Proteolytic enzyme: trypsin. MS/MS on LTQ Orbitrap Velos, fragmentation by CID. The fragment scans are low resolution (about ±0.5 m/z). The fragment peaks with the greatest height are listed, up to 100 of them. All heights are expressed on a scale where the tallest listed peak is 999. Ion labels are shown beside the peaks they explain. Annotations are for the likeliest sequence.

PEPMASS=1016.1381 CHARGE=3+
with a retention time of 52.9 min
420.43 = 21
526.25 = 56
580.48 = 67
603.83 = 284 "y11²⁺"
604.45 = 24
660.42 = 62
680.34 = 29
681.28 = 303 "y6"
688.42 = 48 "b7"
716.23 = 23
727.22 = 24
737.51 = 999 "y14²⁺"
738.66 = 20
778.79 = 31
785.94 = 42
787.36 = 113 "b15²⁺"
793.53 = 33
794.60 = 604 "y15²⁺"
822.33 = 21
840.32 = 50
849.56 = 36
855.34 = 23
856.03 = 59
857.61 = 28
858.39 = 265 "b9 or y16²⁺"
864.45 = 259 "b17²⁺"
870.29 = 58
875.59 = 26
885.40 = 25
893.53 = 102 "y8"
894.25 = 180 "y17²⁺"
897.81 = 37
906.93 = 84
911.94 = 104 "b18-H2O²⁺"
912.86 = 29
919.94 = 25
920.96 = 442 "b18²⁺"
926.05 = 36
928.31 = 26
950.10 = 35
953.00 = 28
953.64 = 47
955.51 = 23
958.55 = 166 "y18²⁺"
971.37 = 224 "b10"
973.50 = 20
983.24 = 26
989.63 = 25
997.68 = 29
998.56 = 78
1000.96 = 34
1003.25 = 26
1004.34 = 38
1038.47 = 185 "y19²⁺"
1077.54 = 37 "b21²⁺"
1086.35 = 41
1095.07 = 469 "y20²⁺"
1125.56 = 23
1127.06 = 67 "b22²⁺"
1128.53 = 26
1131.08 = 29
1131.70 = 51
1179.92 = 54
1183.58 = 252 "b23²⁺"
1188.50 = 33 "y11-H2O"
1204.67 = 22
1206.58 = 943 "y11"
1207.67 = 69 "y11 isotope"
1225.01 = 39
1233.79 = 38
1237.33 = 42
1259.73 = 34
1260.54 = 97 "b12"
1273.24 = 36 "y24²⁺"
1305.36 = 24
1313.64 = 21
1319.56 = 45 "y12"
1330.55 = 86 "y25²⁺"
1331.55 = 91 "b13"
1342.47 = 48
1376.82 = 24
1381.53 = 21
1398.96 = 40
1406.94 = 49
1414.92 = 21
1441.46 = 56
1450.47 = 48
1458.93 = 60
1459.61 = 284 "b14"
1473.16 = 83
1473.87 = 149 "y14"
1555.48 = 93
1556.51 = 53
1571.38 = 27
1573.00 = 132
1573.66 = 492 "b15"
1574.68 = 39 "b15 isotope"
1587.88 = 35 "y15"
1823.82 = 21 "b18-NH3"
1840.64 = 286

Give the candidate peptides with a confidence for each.
LSGEDADGLLC[Carbamidomethyl]EAQNPGLPSEVITC[Carbamidomethyl]GESK - 0.99

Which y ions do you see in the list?
y6, y8, y11, y12, y14, y15, y17, y18, y19, y20, y24 and y25.

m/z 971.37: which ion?
Ion: b10. m/z: 971.37. Corresponds to the first 10 residues (LSGEDADGLL), charge 1+.